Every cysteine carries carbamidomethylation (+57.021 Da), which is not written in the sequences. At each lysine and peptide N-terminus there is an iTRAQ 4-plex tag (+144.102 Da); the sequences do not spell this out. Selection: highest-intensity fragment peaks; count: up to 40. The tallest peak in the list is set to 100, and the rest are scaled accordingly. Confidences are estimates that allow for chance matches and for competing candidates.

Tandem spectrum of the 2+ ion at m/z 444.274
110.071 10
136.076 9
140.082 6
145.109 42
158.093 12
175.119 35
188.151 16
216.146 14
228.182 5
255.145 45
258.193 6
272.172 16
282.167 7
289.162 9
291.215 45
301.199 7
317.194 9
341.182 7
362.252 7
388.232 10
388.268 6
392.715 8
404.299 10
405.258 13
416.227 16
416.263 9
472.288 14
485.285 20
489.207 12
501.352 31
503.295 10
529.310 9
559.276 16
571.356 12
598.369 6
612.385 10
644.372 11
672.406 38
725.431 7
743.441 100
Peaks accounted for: 175.119 (y1) | 672.406 (y6) | 216.146 (b1) | 416.227 (b3) | 529.310 (b4) | 158.093 (y1-17) | 188.151 (a1) | 388.232 (a3) | 145.109 (cleaved tag)
Top candidate: AAEILAR [50%] / AAELLAR [20%] / ATSVLPR [15%]
Precursor neutral mass: 886.533 Da

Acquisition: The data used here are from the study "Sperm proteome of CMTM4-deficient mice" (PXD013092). Organism of origin: Mus musculus. Conditions of this sample: material: sperm; itraq mix: Cmtm4 knockout and wild type. Digest: trypsin. Mass spectrometer: Q Exactive.